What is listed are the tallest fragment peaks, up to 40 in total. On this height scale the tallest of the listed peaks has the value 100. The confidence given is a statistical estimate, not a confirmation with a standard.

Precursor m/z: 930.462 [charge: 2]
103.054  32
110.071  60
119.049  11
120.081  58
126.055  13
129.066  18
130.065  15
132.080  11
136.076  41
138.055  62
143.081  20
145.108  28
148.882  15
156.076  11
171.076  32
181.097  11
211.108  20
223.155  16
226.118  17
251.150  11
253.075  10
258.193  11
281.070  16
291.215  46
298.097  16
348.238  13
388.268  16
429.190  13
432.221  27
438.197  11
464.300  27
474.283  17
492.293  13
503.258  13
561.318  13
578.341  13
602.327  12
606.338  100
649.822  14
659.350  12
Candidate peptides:
1. (+144.10)-LSFNPTQLEEQC(+57.02)HI (highly likely, 90%)
Theoretical neutral mass: 1858.9005 Da; Explained intensity: 38%; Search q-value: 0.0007; Residues whose order the peaks leave open: S2-F3, P5-Q11, C12-I14
Marked peaks: {"b4": 606.338, "imm H": 110.071, "imm F": 120.081, "tag ion": 145.108, "a3": 464.300, "b3-H2O": 474.283, "a4": 578.341, "y3": 429.190, "b3": 492.293, "y2-H2O": 251.150, "b1": 258.193}

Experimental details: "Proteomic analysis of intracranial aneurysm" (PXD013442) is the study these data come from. In terms of species, the sample is from Homo sapiens. Sample conditions: material: brain vessel tissue; groups in itraq mix: control and three intracranial aneurysm subgroups (pooled). Peptides were generated by digestion with trypsin. Mass spectrometer: LTQ Orbitrap. Fragmentation method: HCD.